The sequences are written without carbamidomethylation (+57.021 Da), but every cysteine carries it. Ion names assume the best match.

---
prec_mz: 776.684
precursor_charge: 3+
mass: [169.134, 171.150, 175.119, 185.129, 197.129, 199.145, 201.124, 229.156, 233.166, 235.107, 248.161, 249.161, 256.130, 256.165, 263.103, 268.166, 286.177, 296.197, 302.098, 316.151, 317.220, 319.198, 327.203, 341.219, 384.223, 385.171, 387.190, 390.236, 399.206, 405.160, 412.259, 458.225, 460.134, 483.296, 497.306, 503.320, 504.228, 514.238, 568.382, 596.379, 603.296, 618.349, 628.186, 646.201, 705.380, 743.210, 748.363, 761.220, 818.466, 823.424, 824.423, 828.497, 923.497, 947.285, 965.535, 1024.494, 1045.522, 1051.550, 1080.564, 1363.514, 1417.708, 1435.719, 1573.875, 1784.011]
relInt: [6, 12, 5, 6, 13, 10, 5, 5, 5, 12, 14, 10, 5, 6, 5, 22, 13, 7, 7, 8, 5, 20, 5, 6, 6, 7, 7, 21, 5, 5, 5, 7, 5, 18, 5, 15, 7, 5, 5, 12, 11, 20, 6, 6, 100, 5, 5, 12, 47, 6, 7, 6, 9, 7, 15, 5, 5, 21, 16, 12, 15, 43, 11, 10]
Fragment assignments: y2 248.161; y3 319.198; y4 390.236; y5 503.320; y6 618.349; y7 705.380; y8 818.466; y9 965.535; y10 1080.564; b2 199.145; b3 286.177; b5 603.296; b13 1363.514; b3-H2O 268.166; b4-H2O 399.206; a2 171.150; internal IA 185.129; internal LS 201.124; internal DF-CO 235.107; internal IAA 256.165; internal DF 263.103; internal DGE 302.098; internal LSD 316.151; internal SDIA 387.190; internal SMW 405.160; internal VSMW 504.228
Top candidate: VVSMWGDGDDGEDFLSDIAATK
Confidence: 0.99
Modifications: none
Theoretical neutral mass: 2327.0264 Da
Cleavages seen: 12 of 21
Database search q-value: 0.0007
Organism: Sordaria macrospora
Measured neutral mass: 2327.030 Da

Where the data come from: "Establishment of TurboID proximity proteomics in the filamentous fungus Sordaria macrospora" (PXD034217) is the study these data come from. The sample under study is from Sordaria macrospora. The sample: material: mycelium; medium: Sordaria Westergaard's medium with 50 nM biotin and 40 mg/L arginine; time: 4 days growth; treatment: biotin boost 10 µM, 30 min; extract: biotin affinity purification (Strep-Tactin). Enzymatic digestion was performed using trypsin. Instrument: Q Exactive HF. Fragments with a clear isotope pattern were recalculated as singly charged ions.